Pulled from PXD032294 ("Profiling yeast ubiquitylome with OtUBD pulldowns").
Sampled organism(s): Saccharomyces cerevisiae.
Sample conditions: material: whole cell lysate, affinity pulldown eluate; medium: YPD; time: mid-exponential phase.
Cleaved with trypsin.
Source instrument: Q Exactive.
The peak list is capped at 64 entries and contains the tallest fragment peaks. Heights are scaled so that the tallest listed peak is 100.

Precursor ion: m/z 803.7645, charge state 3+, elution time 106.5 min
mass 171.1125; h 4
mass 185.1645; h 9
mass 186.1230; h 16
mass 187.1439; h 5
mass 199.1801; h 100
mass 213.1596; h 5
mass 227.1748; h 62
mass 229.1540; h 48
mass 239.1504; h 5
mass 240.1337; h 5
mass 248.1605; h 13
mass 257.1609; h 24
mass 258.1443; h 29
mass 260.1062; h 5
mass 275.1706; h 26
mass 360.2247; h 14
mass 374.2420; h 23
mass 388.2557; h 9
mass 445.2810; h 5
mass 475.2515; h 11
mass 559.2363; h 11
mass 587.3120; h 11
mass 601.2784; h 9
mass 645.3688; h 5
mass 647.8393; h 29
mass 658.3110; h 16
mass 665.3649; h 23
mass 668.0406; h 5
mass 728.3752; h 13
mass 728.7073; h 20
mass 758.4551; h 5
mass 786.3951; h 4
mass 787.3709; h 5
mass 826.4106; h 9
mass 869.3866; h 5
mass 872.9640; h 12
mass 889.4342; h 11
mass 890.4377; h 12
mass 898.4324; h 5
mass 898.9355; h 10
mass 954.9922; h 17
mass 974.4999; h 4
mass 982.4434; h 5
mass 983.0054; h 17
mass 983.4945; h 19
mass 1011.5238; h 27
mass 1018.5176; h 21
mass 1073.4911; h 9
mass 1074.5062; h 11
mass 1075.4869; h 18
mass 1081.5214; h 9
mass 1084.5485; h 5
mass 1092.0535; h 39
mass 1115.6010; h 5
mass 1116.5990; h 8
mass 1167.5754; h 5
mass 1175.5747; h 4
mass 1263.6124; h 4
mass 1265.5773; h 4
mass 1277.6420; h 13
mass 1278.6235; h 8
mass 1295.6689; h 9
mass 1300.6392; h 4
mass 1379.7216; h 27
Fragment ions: 275.1706 is y2; 388.2557 is y3; 665.3649 is y5; 647.8393 is y11 2+; 826.4106 is y14 2+; 890.4377 is y15 2+; 983.0054 is y17 2+; 1018.5176 is y18 2+; 1092.0535 is y19 2+; 728.3752 is y19 3+; 227.1748 is b2; 374.2420 is b3; 445.2810 is b4; 758.4551 is b7; 1115.6010 is b10; 872.9640 is b16 2+; 1011.5238 is b18 2+; 257.1609 is y2-H2O; 258.1443 is y2-NH3; 1277.6420 is y11-NH3; 974.4999 is y17-NH3 2+; 199.1801 is a2; 186.1230 is GK internal; 728.7073 is y19 3+ isotope
Peptide call: LIFAGKQLEDGRTLSDYNIQK - 0.90
Modifications: none; Calculated mass: 2408.2700 Da; Precursor error: +0.7 ppm; Bonds covered: 9 of 20; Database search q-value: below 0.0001; Precursor neutral mass: 2408.272 Da; Stretches of unproven order: G5-K6, L8-D10, G11-D16, Y17-N18, Q20-K21